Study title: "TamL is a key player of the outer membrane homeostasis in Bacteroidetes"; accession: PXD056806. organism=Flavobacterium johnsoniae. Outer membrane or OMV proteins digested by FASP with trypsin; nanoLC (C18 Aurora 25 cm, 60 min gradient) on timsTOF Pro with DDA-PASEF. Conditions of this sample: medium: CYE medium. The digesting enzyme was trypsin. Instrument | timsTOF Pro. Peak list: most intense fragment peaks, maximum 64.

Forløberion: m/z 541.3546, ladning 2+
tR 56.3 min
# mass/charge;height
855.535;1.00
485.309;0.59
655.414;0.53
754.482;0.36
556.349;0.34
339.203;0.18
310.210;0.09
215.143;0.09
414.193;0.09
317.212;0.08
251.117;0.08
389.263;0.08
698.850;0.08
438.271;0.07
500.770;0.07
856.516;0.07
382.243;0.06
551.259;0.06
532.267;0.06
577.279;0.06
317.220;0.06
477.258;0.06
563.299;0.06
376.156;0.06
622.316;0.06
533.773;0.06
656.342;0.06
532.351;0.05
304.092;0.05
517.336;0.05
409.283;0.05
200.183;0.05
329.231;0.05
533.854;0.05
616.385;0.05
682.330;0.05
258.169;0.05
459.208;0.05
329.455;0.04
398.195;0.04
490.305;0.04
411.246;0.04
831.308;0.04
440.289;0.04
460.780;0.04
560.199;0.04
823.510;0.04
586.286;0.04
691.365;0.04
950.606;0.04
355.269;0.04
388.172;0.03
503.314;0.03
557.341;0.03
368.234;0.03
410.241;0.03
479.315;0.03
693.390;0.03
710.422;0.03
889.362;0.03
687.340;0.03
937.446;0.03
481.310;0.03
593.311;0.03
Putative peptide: LITVVAPAVAK
Assignment confidence: 99%
Other possibilities: none in contention
Chemical formula: C51H92N12O13; Calculated monoisotopic mass: 1080.6907 Da; Cleavages seen: 6 of 10; Order not fixed by the main ion series: P7-A8, V9-K11
Peak identities: 855.54 y9, 485.31 y5, 655.41 y7, 754.48 y8, 556.35 y6, 339.20 internal VAPA, 310.21 b3-H2O, 317.22 y3, 532.35 p-H2O²⁺, 409.28 b4-H2O, 950.61 y10-H2O